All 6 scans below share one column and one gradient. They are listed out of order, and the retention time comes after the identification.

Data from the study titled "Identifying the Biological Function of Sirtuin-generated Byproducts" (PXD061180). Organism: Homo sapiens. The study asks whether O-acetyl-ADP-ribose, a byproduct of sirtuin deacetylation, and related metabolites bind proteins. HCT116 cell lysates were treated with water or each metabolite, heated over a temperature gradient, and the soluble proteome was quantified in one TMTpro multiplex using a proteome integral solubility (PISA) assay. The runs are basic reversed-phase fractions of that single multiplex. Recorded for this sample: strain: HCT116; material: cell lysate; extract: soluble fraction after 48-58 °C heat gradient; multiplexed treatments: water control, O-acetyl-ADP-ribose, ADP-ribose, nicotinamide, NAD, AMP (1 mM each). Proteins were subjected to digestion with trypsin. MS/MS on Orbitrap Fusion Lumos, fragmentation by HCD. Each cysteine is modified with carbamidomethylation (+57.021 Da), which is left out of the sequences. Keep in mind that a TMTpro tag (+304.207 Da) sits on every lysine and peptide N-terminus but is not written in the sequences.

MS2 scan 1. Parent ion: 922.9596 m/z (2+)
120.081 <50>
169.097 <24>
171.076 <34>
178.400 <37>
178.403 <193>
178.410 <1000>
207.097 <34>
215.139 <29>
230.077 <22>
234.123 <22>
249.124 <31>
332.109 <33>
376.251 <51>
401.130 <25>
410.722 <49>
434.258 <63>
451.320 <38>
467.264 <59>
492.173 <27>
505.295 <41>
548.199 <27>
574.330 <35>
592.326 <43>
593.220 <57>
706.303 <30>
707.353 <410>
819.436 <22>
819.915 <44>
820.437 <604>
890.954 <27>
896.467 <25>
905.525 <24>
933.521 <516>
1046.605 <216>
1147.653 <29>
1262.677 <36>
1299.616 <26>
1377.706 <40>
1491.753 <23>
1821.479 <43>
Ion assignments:
m/z 207.097: y2 +TS
m/z 434.258: b1 +E
m/z 505.295: b2 +A
m/z 592.326: b3 +S
m/z 707.353: b4 +D
m/z 820.437: b5 +I
m/z 933.521: b6 +I
m/z 1046.605: b7 +L
m/z 1147.653: b8 +T
m/z 1262.677: b9 +D
m/z 1377.706: b10 +D
m/z 1491.753: b11 +N
m/z 905.525: a6
m/z 215.139: int(LT)
m/z 230.077: int(DN)
m/z 249.124: int(FT)
m/z 332.109: int(TDD)
m/z 492.173: int(DDNF)
m/z 120.081: Imm-F
Sequence: EASDIILTDDNFTS 0.99
Elution time: 63.3 minutes

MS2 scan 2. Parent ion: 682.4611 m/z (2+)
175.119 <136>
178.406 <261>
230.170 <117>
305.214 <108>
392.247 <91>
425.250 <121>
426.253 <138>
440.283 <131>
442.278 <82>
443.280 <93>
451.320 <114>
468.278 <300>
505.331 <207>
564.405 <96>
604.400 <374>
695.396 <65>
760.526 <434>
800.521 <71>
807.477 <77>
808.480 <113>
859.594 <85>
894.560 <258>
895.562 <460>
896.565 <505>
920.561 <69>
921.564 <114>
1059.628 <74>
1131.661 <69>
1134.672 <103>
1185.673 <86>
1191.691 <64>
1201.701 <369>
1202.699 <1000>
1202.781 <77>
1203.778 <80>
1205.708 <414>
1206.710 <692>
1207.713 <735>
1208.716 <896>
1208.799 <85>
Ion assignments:
m/z 451.320: y1 +K
m/z 564.405: y2 +L
m/z 760.526: y4 +PV
m/z 859.594: y5 +V
m/z 392.247: b1 +S
m/z 505.331: b2 +I
m/z 604.400: b3 +V
m/z 800.521: b5 +PV
m/z 305.214: tag ion
Sequence: SIVPVLK 0.98
Elution time: 62.0 minutes

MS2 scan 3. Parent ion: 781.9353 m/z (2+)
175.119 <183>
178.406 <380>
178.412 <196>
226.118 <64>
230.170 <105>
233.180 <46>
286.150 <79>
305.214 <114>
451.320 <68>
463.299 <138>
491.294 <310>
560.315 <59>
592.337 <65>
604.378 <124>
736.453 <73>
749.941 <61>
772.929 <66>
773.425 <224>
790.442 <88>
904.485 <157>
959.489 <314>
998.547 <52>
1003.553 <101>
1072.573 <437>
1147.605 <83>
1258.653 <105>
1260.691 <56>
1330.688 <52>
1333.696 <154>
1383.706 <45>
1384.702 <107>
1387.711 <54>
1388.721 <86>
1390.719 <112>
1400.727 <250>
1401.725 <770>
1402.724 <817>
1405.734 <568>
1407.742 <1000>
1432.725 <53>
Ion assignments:
m/z 175.119: y1 +R
m/z 560.315: y5
m/z 773.425: y7 +NV
m/z 959.489: y9 +GE
m/z 1072.573: y10 +I
m/z 491.294: b1 +W
m/z 604.378: b2 +I
m/z 790.442: b4 +GE
m/z 904.485: b5 +N
m/z 1003.553: b6 +V
m/z 1147.605: b8 +SG
m/z 1260.691: b9 +L
m/z 286.150: y2-NH3
m/z 463.299: a1
m/z 772.929: precursor-H2O++
m/z 305.214: tag ion
Sequence: WIGENVSGLQR 0.99
Elution time: 38.0 minutes

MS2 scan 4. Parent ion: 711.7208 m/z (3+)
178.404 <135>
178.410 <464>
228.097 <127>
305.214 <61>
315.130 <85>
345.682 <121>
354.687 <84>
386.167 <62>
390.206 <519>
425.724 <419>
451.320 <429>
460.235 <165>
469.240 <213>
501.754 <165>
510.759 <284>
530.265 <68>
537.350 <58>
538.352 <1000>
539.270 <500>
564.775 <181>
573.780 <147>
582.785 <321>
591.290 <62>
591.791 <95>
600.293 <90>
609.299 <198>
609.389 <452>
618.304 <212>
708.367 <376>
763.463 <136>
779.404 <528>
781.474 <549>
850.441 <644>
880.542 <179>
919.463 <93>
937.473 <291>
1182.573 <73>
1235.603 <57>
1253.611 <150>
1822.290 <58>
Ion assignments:
m/z 451.320: y1 +K
m/z 538.352: y2 +S
m/z 609.389: y3 +A
m/z 781.474: y5 +AT
m/z 880.542: y6 +V
m/z 609.299: b3 +CGS
m/z 708.367: b4 +V
m/z 779.404: b5 +A
m/z 850.441: b6 +A
m/z 937.473: b7 +S
m/z 1182.573: b10 +TGS
m/z 1253.611: b11 +A
m/z 763.463: y5-H2O
m/z 591.290: b3-H2O
m/z 919.463: b7-H2O
m/z 1235.603: b11-H2O
m/z 305.214: tag ion
Sequence: CGSVAASTGSAVATASK 0.99
Elution time: 18.4 minutes

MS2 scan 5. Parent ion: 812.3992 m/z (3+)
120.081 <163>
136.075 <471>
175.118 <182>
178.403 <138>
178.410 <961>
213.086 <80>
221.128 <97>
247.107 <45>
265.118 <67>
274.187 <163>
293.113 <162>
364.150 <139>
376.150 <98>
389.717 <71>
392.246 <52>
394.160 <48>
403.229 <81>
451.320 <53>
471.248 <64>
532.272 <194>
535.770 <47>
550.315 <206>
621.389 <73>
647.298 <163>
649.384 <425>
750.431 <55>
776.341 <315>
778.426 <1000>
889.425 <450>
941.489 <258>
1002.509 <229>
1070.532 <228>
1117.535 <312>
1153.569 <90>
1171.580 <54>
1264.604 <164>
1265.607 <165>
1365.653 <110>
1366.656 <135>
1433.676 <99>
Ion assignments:
m/z 175.118: y1 +R
m/z 274.187: y2 +V
m/z 403.229: y3 +E
m/z 532.272: y4 +E
m/z 647.298: y5 +D
m/z 776.341: y6 +E
m/z 889.425: y7 +L
m/z 1002.509: y8 +I
m/z 1117.535: y9 +D
m/z 1264.604: y10 +F
m/z 1365.653: y11 +T
m/z 392.246: b1 +S
m/z 550.315: b3 +TG
m/z 649.384: b4 +V
m/z 778.426: b5 +E
m/z 941.489: b6 +Y
m/z 1070.532: b7 +E
m/z 1171.580: b8 +T
m/z 1433.676: b10 +FD
m/z 1153.569: b8-H2O
m/z 621.389: a4
m/z 750.431: a5
m/z 265.118: int(EY-CO)
m/z 293.113: int(EY)
m/z 364.150: int(TFD)
m/z 376.150: int(YET-H2O)
m/z 394.160: int(YET)
m/z 471.248: int(DILE)
m/z 120.081: Imm-F
m/z 136.075: Imm-Y
m/z 1265.607: y10 isotope
m/z 1366.656: y11 isotope
Sequence: STGVEYETFDILEDEEVR 0.99
Elution time: 76.7 minutes

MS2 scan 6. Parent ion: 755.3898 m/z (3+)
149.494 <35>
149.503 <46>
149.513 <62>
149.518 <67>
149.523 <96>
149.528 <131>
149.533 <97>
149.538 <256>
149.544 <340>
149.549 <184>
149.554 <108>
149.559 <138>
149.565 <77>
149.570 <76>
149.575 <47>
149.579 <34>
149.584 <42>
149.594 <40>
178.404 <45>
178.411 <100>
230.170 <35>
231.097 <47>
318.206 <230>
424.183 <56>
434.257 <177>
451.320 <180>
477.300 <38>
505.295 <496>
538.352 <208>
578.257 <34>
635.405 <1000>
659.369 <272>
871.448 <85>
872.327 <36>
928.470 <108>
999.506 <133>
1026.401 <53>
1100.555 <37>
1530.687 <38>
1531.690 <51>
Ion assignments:
m/z 451.320: y1 +K
m/z 538.352: y2 +S
m/z 635.405: y3 +P
m/z 318.206: y3++
m/z 434.257: b1 +E
m/z 505.295: b2 +A
m/z 659.369: b4 +PG
m/z 871.448: b6 +PN[+0.9840]
m/z 928.470: b7 +G
m/z 999.506: b8 +A
m/z 1100.555: b9 +T
m/z 1530.687: b13
m/z 477.300: a2
m/z 231.097: int(TE)
m/z 424.183: int(PGPN[+0.9840]G)
m/z 1531.690: b13 isotope
Sequence: EAPGPN[+0.9840]GATEEDGVPSK 0.98
Elution time: 17.6 minutes